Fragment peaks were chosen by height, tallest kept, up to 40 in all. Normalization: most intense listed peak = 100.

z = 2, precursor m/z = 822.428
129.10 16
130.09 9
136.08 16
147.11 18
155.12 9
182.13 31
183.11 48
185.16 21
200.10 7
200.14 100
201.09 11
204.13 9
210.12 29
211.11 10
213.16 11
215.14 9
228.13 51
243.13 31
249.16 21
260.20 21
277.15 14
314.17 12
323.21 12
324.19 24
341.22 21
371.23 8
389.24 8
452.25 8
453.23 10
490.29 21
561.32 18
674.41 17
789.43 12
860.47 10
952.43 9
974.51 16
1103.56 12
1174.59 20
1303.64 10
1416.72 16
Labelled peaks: 147.11 -> y1, 260.20 -> y2, 389.24 -> y3, 490.29 -> y4, 561.32 -> y5, 674.41 -> y6, 789.43 -> y7, 860.47 -> y8, 974.51 -> y9, 1103.56 -> y10, 1174.59 -> y11, 1303.64 -> y12, 1416.72 -> y13, 228.13 -> b2, 341.22 -> b3, 129.10 -> y1-H2O, 130.09 -> y1-NH3, 371.23 -> y3-H2O, 210.12 -> b2-H2O, 211.11 -> b2-NH3, 323.21 -> b3-H2O, 324.19 -> b3-NH3, 452.25 -> b4-H2O, 453.23 -> b4-NH3, 952.43 -> b9-H2O, 200.14 -> a2, 185.16 -> internal VL-CO, 201.09 -> internal EA, 213.16 -> internal VL, 215.14 -> internal LE-CO, 243.13 -> internal LE, 314.17 -> internal LEA
ID: QVLEAENADLATELK (0.99)
Calculated mass: 1642.8414 Da | Backbone bonds with an ion: 13 of 14 | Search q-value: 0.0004 | Precursor neutral mass: 1642.841 Da | Residues whose order the peaks leave open: Q1-V2

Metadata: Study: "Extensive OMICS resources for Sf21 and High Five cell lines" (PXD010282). Species listed for the study: Spodoptera frugiperda and Trichoplusia ni. Conditions of this sample: strain: Sf21; material: cells; extract: tryptic peptides, high pH reversed-phase prefractionated; method: MaxQuant Andromeda peak list, HCD FTMS. Digestion enzyme: trypsin. Where isotope peaks gave a fragment's charge, it was converted to its singly charged m/z.